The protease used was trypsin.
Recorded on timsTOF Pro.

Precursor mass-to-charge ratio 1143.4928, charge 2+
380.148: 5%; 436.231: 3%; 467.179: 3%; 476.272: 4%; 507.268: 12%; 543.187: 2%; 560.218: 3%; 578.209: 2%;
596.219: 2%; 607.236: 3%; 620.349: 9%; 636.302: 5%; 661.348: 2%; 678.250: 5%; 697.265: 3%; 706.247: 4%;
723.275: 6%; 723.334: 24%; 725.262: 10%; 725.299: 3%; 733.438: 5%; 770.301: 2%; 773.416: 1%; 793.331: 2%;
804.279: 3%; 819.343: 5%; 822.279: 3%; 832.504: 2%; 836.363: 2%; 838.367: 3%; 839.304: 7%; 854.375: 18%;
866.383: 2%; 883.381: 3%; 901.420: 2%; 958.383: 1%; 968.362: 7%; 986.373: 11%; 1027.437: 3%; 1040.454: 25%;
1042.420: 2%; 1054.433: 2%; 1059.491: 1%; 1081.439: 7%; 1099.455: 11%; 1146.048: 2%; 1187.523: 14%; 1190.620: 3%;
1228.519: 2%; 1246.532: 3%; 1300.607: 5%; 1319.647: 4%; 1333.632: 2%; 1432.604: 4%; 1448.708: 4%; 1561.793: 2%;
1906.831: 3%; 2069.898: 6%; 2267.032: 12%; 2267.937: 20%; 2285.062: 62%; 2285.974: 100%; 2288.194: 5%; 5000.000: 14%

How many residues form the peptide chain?
The peptide has 18 residues.

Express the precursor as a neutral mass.
The neutral mass is 2284.971 Da, from (m/z − 1.00728) × 2.

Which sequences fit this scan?
SEYSEENFLFWMSC(+57.02)ESLK, probability 99%

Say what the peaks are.
y4 at 476.272, y5 +C(+57.02) at 636.302, y6 +S at 723.334, y7 +M at 854.375, y8 +W at 1040.454, y9 +F at 1187.523, y10 +L at 1300.607, y15 at 1906.831, y16 +Y at 2069.898, b3 +SEY at 380.148, b4 +S at 467.179, b5 +E at 596.219, b6 +E at 725.262, b7 +N at 839.304, b8 +F at 986.373, b9 +L at 1099.455, b10 +F at 1246.532, b11 +W at 1432.604, y7-H2O at 836.363, b5-H2O at 578.209, b7-NH3 at 822.279, b8-H2O at 968.362, b9-H2O at 1081.439, b10-H2O at 1228.519, a6 at 697.265, a8 at 958.383, p at 2285.974